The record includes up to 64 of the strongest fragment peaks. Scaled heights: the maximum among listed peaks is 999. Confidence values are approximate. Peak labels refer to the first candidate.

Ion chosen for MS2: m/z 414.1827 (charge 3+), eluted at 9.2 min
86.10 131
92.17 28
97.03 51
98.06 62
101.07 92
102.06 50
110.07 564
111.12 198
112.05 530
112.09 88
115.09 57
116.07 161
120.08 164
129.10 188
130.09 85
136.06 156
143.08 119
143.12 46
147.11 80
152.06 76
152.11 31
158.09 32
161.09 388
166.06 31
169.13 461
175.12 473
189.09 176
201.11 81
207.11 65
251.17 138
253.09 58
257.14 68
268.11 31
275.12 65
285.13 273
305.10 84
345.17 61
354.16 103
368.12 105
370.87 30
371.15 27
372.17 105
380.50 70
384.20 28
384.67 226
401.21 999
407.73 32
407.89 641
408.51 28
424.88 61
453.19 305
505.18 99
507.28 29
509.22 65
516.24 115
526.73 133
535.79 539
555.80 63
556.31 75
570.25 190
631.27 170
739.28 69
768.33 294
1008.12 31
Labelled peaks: 175.12 [y1 +R] | 401.21 [y3 +PE] | 201.11 [y3++] | 516.24 [y4 +D] | 631.27 [y5 +D] | 768.33 [y6 +H] | 384.67 [y6++] | 453.19 [y7++ +H] | 526.73 [y8++ +F] | 570.25 [y9++ +S] | 380.50 [y9+++] | 189.09 [b2 +TS] | 158.09 [y1-NH3] | 161.09 [a2] | 253.09 [HD internal] | 257.14 [FH-CO internal] | 275.12 [HH internal] | 285.13 [FH internal] | 354.16 [SFH-H2O internal] | 368.12 [HDD internal] | 372.17 [SFH internal] | 505.18 [HHDD internal] | 102.06 [imm E] | 110.07 [imm H] | 112.09 [imm R-NH3] | 120.08 [imm F]
Sequence: TSFHHDDPER
Certainty: 99%
Formula: C52H73N17O19
Theoretical neutral mass: 1239.5269 Da
Precursor error: -0.5 ppm
Explained intensity: 54%
Cleavages seen: 8 of 9
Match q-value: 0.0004
Protein: Probable chemoreceptor glutamine deamidase CheD (cheD, B8GZ98)
Position in protein: 2-11
Organism: Caulobacter vibrioides
Precursor neutral mass: 1239.526 Da
Order not shown by the fragments: P8-E9

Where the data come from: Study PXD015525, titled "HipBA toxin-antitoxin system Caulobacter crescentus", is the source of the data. Sampled organism(s): Caulobacter vibrioides NA1000. Conditions of this sample: strain: NA1000; material: cells; genotype: wild type; time: exponential phase; medium: PYE; extract: SCX fraction, IMAC phosphopeptide enrichment. The proteins underwent trypsin digestion. MS instrument: Q Exactive | fragmentation: HCD.